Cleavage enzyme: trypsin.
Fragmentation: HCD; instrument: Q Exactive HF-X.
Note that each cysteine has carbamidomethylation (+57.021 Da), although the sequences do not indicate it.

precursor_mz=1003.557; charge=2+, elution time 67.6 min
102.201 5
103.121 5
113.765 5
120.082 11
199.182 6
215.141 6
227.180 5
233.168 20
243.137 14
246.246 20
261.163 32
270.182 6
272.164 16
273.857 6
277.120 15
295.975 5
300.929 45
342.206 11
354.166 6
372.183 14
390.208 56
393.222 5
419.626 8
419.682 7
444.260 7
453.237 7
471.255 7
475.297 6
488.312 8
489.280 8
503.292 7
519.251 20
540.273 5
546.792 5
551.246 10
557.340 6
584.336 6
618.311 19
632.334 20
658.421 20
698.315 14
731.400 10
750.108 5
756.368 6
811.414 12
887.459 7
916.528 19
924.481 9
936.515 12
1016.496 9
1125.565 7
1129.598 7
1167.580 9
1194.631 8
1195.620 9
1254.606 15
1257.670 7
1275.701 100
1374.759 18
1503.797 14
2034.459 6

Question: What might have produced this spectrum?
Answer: LFEIEVPEIYDGLVEIK
Confidence in the match: high
Alternative assignments: none

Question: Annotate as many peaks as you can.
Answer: 120.08 [F immonium]; 215.14 [EI-CO internal]; 233.17 [a2]; 243.14 [EI internal]; 261.16 [b2]; 270.18 [GLV internal]; 277.12 [FE internal]; 342.21 [IEV internal]; 372.18 [EIE internal]; 390.21 [b3]; 475.30 [a4]; 488.31 [y4]; 503.29 [b4]; 519.25 [FEIE internal]; 632.33 [b5]; 658.42 [y6]; 731.40 [b6]; 936.52 [y8]; 1257.67 [y11-H2O]; 1275.70 [y11]; 1374.76 [y12]; 1503.80 [y13]

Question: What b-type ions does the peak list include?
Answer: b2, b3, b4, b5 and b6.

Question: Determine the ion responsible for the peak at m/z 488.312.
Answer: Ion: y4. m/z: 488.312. Corresponds to the last 4 residues (VEIK), charge 1+.

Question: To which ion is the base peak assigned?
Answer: mz=1275.701; ion=y11; description=the last 11 residues (PEIYDGLVEIK), charge 1+

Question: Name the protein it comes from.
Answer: Transcription termination/antitermination protein NusA (nusA, A0A1D2LU93, Brochothrix thermosphacta), residues 207 to 223.